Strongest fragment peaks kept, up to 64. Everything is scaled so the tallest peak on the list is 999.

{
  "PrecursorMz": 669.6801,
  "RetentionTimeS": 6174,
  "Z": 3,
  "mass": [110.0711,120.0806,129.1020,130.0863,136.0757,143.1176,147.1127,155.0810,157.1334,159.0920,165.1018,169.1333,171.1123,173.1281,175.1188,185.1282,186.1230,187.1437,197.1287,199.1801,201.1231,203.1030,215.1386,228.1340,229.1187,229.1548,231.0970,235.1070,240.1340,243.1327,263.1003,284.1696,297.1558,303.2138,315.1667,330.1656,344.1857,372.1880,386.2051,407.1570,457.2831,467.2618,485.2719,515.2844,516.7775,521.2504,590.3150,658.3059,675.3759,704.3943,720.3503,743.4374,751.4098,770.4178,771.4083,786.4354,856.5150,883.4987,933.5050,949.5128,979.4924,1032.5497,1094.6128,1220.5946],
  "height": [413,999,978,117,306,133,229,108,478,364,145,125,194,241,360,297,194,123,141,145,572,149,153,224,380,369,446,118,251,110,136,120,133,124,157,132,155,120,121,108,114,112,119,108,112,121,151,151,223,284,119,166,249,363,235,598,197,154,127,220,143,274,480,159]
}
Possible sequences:
1. ALMTIEKDQC[+57.0215]ISELISR | 0.90
Calculated mass: 2006.0176 Da | Error: +0.4 ppm | Matched intensity: 14% | Taxon: Mus musculus | Neutral mass: 2006.018 Da
Peaks accounted for:
| m/z | ion |
|---|---|
| 157.1334 | a2 |
| 770.4178 | b7-NH3 |
| 175.1188 | y1 |
| 185.1282 | b2 |
| 704.3943 | y6 |
| 1220.5946 | y10 |
| 344.1857 | y6-NH3++ |

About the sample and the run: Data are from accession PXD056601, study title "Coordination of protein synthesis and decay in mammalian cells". Organism: Mus musculus. Proteins were subjected to digestion with trypsin. The spectra come from Orbitrap Exploris 480, and fragmentation was by HCD.